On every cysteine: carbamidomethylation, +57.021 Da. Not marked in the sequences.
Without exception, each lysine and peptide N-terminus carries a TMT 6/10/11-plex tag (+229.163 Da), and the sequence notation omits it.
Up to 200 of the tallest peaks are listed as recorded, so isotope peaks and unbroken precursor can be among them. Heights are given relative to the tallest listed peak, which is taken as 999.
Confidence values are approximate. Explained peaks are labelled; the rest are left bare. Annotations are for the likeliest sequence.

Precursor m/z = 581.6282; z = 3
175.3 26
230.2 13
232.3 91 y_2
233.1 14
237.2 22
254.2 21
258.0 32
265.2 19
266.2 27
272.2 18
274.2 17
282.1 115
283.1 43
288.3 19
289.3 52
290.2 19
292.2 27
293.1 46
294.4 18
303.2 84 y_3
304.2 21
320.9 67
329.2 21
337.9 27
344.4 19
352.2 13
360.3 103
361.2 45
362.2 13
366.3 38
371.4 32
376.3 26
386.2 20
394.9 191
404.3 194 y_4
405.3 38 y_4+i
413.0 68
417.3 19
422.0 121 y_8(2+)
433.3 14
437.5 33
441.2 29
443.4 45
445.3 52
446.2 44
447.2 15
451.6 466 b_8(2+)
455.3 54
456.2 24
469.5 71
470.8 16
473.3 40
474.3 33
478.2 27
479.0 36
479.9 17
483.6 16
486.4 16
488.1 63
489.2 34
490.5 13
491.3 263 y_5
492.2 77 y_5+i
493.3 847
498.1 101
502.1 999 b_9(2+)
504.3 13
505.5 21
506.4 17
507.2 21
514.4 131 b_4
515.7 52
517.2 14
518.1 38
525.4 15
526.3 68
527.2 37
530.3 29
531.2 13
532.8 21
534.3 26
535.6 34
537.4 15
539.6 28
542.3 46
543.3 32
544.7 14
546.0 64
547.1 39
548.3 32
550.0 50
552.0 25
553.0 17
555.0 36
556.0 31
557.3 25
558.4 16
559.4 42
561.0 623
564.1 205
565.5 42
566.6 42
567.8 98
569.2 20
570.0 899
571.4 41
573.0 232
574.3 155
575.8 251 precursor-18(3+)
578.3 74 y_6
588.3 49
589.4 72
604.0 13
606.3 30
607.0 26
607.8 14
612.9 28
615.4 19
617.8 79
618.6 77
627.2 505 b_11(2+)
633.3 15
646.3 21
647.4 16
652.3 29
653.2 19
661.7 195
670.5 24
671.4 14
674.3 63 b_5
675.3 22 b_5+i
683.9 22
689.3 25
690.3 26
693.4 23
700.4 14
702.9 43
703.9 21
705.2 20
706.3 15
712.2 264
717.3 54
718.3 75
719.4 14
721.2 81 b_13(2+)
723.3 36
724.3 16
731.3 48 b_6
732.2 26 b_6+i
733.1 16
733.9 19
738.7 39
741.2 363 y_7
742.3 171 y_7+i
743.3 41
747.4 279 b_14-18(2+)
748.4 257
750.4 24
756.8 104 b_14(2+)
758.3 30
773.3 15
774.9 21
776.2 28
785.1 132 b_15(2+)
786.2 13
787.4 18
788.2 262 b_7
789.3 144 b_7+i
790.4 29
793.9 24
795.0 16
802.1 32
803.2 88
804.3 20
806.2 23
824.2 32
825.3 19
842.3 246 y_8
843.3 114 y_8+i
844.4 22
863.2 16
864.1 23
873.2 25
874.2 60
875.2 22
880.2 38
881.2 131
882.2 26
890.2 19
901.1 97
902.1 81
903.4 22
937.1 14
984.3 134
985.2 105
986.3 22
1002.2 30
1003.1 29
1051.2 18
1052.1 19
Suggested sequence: GGVACGGLTYSSTAGR
Confidence: 99%
Theoretical neutral mass: 1741.8620 Da | Error: +0.4 ppm | Share of listed intensity explained: 36% | Backbone bonds with an ion: 12 of 15 | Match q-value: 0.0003 | Residues whose order the peaks leave open: G1-A4

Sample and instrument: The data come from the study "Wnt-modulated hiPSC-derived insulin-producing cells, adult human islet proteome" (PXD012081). Derived from Homo sapiens. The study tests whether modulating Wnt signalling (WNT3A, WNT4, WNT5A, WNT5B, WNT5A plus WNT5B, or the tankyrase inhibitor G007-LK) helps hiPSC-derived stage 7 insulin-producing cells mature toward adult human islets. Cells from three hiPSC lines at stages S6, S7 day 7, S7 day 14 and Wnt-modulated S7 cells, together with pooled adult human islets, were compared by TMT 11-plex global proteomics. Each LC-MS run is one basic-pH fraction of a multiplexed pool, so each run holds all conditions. Digestion was done with trypsin. Instrument used: Orbitrap Fusion. Fragmentation used: CID. The fragment scans are low resolution (about ±0.5 m/z).